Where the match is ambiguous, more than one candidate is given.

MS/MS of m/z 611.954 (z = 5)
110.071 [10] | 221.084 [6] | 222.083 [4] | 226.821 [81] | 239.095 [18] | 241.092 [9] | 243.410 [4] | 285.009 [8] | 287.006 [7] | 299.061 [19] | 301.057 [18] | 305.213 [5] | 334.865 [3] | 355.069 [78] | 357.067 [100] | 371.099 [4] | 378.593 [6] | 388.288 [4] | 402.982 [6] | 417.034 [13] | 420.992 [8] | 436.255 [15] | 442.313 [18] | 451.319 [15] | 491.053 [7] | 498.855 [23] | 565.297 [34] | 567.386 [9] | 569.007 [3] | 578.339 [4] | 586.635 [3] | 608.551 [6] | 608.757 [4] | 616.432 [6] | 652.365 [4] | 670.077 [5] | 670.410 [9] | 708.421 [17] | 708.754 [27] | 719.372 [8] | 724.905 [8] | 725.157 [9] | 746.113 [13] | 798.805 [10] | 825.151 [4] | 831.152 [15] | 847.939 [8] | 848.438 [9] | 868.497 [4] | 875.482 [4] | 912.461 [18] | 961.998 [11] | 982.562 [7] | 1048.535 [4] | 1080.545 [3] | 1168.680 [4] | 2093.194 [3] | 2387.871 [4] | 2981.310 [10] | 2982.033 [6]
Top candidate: [TMTpro]-MEPGTIDVIRYDEVHLK[TMTpro]K[TMTpro] [near certain, 99%]
Molecular formula: C119[13C]21H230N28[15N]6O38S; Calculated monoisotopic mass: 3054.7358 Da; Backbone bonds with an ion: 13 of 17; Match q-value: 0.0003; Source protein: Endonuclease/exonuclease/phosphatase domain-containing protein (Bd2360, Q6MKM8); Species: Bdellovibrio bacteriovorus; Observed mass: 3054.734 Da; Residues whose order the peaks leave open: V8-D12
Identified fragments:
110.07,imm(H)
305.21,whole tag
378.59,y4+++
436.26,b1
442.31,y2++
451.32,y1
498.86,y3++
565.30,b2
567.39,y4++
608.55,precursor-NH3^5
608.76,precursor-NH3^5 isotope
670.08,y11+++
670.41,y11+++ isotope
708.42,y12+++
708.75,y12+++ isotope
719.37,b4
746.11,y13+++
798.81,y15+++
831.15,y16+++
847.94,b12++
848.44,b12++ isotope
912.46,b13++
962.00,b14++
1048.54,b7

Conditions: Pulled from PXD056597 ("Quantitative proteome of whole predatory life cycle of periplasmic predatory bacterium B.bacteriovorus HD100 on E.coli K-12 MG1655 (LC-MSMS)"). Sample origin: Bdellovibrio bacteriovorus HD100. Recorded for this sample: strain: HD100 and K-12 MG1655; material: cell pellet; genotype: wild type; medium: Ca/HEPES buffer. Proteins were proteolysed with trypsin. The mass spectrometer used for acquisition was Orbitrap Fusion Lumos.